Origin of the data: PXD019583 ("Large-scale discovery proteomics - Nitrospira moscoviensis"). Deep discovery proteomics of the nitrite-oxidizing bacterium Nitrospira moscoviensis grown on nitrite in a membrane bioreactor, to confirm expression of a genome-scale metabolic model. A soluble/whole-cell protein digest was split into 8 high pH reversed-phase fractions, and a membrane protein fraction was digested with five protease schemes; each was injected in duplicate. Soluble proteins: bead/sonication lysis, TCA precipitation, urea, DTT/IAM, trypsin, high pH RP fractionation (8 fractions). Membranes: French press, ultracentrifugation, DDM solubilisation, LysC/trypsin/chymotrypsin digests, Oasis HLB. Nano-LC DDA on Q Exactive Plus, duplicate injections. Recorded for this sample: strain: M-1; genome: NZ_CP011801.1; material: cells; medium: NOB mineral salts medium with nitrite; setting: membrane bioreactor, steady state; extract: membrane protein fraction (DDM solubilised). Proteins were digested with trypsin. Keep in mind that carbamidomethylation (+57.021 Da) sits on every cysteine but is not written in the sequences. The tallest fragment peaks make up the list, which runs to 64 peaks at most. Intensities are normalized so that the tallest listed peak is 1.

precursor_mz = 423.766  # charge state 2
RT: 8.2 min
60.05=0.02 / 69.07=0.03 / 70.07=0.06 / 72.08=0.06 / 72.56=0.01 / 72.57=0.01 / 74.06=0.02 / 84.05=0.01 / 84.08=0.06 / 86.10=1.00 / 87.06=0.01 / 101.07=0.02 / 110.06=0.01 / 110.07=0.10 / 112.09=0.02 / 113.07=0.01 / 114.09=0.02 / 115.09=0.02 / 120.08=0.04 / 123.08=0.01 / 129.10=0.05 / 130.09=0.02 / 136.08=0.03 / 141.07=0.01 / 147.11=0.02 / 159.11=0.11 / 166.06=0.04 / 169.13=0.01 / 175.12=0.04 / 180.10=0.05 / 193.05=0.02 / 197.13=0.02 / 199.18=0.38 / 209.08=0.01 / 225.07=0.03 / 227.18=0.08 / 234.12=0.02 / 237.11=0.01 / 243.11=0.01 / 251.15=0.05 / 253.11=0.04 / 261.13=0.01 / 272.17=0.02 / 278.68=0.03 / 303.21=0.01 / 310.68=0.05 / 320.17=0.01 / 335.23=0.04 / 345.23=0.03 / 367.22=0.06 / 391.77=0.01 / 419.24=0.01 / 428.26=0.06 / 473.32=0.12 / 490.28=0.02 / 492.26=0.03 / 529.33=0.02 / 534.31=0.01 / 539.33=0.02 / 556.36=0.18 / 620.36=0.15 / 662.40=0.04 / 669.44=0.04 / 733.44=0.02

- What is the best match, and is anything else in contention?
  IIM[Oxidation]GLRK
Assignment confidence: 0.98

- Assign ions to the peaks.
  immonium K-NH3: 84.08
immonium L/I: 86.10
immonium R-NH3: 112.09
y1-H2O: 129.10
y1-NH3: 130.09
y1: 147.11
a2: 199.18
b2: 227.18
int(IM[Oxidation]): 261.13
y5-CH4SO 2+: 278.68
y2: 303.21
y5 2+: 310.68
y6-CH4SO 2+: 335.23
y6 2+: 367.22
precursor-CH4SO 2+: 391.77
y4: 473.32
y5-CH4SO: 556.36
y5: 620.36
y6-CH4SO: 669.44
y6: 733.44

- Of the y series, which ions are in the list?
  y1, y2, y4, y5 and y6.